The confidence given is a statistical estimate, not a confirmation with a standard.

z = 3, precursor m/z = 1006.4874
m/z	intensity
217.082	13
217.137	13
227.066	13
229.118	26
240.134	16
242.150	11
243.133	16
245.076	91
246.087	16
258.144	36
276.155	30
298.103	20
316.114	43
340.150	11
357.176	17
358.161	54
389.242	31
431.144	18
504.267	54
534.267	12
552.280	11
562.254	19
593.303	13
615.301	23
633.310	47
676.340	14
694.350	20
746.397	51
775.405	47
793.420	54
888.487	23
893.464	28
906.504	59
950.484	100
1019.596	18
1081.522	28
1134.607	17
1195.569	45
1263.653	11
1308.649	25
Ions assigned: y(2) +EK (276.155), y(3) +I (389.242), y(4) +D (504.267), y(5) +E (633.310), y(6) +I (746.397), y(7) +F (893.464), y(8) +G (950.484), y(9) +M (1081.522), y(10) +N (1195.569), y(11) +L (1308.649), b(2) +LQ (242.150), b(3) +D (357.176), b(5) +VH (593.303), b(6) +T (694.350), b(7) +V (793.420), b(8) +I (906.504), b(9) +L (1019.596), b(10) +D (1134.607), b(11) +E (1263.653), y(2)-H2O (258.144), y(5)-H2O (615.301), b(3)-NH3 (340.150), b(6)-H2O (676.340), b(7)-H2O (775.405), b(8)-H2O (888.487), internal DE-CO (217.082), internal DE-H2O (227.066), internal LD (229.118), internal IE (243.133), internal DE (245.076), internal DEA-H2O (298.103), internal DEA (316.114), internal LDE (358.161), internal DEAD (431.144)
Possible identities:
1. LQDVHTVILDEADEMLNMGFIEDIEK (prob. 0.99)
Mods: none; Mass error: -0.2 ppm; Share of listed intensity explained: 93%; From protein: DEAD-box ATP-dependent RNA helicase CshA (cshA, A0A0B6AW52); Position in protein: 142-167; Protein's organism: Priestia megaterium; Precursor neutral mass: 3016.440 Da; Stretches of unproven order: L1-Q2, V4-H5, A12-M15, E25-K26

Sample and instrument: Sample: Priestia megaterium NBRC 15308 = ATCC 14581. Experimental condition: strain: NBRC 15308 (ATCC 14581). Cleaved with trypsin. The instrument used was Q Exactive.